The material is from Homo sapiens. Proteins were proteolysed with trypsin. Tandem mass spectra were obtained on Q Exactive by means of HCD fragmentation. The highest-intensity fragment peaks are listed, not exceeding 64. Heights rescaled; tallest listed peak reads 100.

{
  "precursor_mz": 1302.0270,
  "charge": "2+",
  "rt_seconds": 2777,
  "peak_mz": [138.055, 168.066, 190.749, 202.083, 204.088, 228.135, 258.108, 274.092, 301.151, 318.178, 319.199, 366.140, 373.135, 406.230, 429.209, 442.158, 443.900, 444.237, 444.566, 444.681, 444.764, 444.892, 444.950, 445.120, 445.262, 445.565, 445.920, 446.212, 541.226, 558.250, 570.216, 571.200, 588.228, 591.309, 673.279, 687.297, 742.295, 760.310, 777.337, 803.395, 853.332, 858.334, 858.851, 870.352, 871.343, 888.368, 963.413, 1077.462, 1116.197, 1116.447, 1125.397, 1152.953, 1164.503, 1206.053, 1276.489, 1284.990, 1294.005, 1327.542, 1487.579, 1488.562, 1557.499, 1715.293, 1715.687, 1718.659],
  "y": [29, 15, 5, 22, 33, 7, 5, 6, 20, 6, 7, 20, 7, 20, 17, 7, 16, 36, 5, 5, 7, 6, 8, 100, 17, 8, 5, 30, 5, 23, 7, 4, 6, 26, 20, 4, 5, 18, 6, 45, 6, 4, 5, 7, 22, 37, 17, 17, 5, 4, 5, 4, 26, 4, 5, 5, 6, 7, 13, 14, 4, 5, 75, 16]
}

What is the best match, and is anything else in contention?
SNVQEDSQPMC[+57.0215]YSNC[+57.0215]PDGQSTAK 0.99

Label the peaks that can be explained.
319.199 y3, 406.230 y4, 591.309 y6, 803.395 y8, 963.413 y9, 1077.462 y10, 1164.503 y11, 1327.542 y12, 1487.579 y13, 1715.687 y15, 858.334 y15++, 202.083 b2, 301.151 b3, 429.209 b4, 558.250 b5, 673.279 b6, 760.310 b7, 888.368 b8, 1116.447 b10, 1276.489 b11, 541.226 b5-NH3, 742.295 b7-H2O, 870.352 b8-H2O, 871.343 b8-NH3, 228.135 internal VQ, 258.108 internal QE, 373.135 internal QED

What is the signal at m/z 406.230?
The ion at m/z 406.230 is y4, corresponding to the last 4 residues (STAK), charge 1+.

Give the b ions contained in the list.
b2, b3, b4, b5, b6, b7, b8, b10 and b11.